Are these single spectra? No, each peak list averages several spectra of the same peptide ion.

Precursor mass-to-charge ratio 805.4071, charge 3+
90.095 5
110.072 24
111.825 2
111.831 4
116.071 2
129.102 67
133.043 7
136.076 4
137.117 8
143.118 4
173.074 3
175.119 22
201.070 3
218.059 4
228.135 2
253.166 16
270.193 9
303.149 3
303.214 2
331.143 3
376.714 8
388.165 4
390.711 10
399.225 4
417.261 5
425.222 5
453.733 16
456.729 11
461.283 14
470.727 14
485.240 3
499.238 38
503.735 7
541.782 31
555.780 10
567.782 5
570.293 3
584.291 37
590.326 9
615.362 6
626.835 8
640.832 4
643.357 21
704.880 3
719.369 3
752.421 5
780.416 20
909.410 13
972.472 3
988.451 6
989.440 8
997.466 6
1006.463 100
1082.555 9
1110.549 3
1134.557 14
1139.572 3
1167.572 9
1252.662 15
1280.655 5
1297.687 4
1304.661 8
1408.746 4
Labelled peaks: 175.119 = y1 +R; 303.214 = y2 +K; 461.283 = y4 +GT; 590.326 = y5 +E; 719.369 = y6 +E; 909.410 = y8 +CS; 1006.463 = y9 +P; 503.735 = y9^2; 1134.557 = y10 +K; 567.782 = y10^2; 1304.661 = y12 +GI; 270.193 = b2 +IR; 417.261 = b3 +F; 643.357 = b5 +PE; 780.416 = b6 +H; 390.711 = b6^2; 470.727 = b7^2 +C[+57.0215]; 997.466 = b8 +G; 499.238 = b8^2; 1110.549 = b9 +I; 555.780 = b9^2; 1167.572 = b10 +G; 584.291 = b10^2; 1280.655 = b11 +I; 640.832 = b11^2; 1408.746 = b12 +K; 704.880 = b12^2; 988.451 = y9-H2O; 989.440 = y9-NH3; 253.166 = b2-NH3; 615.362 = a5; 752.421 = a6; 1082.555 = a9; 1139.572 = a10; 1252.662 = a11; 173.074 = PC-CO internal; 201.070 = PC internal; 218.059 = C[+57.0215]G internal; 228.135 = GIG internal; 331.143 = C[+57.0215]GI internal; 388.165 = C[+57.0215]GIG internal; 110.072 = H immonium; 133.043 = C(cam) immonium
Best hit: IRFPEHC[+57.0215]GIGIKPCSEEGTKR
Assignment confidence: confident, 99%
PTMs: carbamidomethylation on C7
Bond coverage: 16 of 20
Protein's organism: Escherichia coli
Order not shown by the fragments: I1-R2, P4-E5, C14-S15, G18-T19

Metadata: The sample originates from Escherichia coli. The fragments were produced by HCD.